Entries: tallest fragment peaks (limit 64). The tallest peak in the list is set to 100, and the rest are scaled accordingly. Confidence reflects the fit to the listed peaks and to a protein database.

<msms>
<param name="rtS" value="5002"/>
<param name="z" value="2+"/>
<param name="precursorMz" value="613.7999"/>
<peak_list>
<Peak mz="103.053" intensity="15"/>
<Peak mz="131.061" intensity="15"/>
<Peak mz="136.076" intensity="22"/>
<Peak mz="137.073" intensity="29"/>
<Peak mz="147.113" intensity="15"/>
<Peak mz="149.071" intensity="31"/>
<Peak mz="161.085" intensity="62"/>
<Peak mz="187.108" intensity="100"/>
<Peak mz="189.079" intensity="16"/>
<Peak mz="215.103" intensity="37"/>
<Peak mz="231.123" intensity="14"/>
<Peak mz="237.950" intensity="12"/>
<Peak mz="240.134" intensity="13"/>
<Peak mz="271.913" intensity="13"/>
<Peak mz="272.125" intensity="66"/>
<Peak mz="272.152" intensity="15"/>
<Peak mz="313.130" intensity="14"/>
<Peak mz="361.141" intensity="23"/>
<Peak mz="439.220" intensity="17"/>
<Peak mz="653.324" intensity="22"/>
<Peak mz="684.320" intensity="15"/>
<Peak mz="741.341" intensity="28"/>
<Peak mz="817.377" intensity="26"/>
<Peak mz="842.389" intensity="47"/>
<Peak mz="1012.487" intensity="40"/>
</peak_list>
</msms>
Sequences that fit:
- DVGLTGSSAYEK, 99%
Mods: none | Chemical formula: C52H83N13O21 | Precursor mass error: +2.1 ppm | Intensity explained: 55% | Backbone bonds with an ion: 7 of 11 | Protein match: EF1Bgamma class glutathione S-transferase (EF1Bgamma2, A9RWY6) | Residues: 80-91 | Species: Physcomitrium patens | Precursor neutral mass: 1225.585 Da | Residues the ladder does not order: D1-V2, S7-A9, Y10-E11
Ions assigned: 187.108 [a2], 272.125 [b3], 842.389 [y8], 1012.487 [y10], 215.103 [b2], 741.341 [y7], 136.076 [imm. Y], 439.220 [y3], 684.320 [y6], 147.113 [y1]

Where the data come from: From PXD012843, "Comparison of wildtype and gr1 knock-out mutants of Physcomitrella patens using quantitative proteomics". Species sampled: Physcomitrium patens. Recorded for this sample: material: protonema; treatment: high light; time: 1 h; mixed genotypes: wild type background (plastid roGFP2 sensor line) and gr1 knockout. Proteins were cut into peptides with trypsin. Spectra were recorded on Q Exactive using HCD fragmentation.